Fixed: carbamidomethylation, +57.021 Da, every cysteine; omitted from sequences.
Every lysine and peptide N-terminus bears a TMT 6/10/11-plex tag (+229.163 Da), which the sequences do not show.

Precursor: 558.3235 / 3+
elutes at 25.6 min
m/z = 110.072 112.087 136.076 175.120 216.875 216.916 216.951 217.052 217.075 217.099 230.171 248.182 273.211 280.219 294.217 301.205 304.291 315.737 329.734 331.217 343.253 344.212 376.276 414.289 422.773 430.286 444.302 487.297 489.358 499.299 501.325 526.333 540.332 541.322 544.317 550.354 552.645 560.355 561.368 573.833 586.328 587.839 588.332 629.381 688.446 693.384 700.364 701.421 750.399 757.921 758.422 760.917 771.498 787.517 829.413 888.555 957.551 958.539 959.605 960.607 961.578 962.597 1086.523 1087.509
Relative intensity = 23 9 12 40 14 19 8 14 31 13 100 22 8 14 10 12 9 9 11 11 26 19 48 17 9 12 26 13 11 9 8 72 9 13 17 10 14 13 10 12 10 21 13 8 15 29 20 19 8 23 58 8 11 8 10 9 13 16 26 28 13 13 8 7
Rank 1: KAWENSPNLR (prob. 0.99)
Modified residues: only the fixed ones
Chemical formula: C69[13C]8H123N19[15N]2O20
Calculated mass: 1671.9462 Da
From protein: Proline-rich coiled-coil 2C (Prrc2c, A0ABK0LXS5)
Species: Rattus norvegicus
Measured neutral mass: 1671.949 Da
Order taken from the database: P7-N8
Labelled peaks: y1 175.120, y4 499.299, y5 586.328, y6 700.364, y7 829.413, y9 1086.523, b1 2+ 294.217, b2 2+ 329.734, b3 2+ 422.773, b4 2+ 487.297, b5 2+ 544.317, b6 2+ 587.839, b8 2+ 693.384, precursor-NH3 3+ 552.645, immonium R-NH3 112.087, whole tag 230.171

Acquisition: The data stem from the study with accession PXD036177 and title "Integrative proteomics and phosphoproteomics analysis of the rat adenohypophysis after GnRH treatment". The sample derives from Rattus norvegicus. Sample conditions: material: adenohypophysis; multiplexed conditions: negative control and GnRH (gonadorelin) treated. Enzymatic digestion was performed using trypsin. Fragmentation by HCD; spectra measured on Q Exactive HF.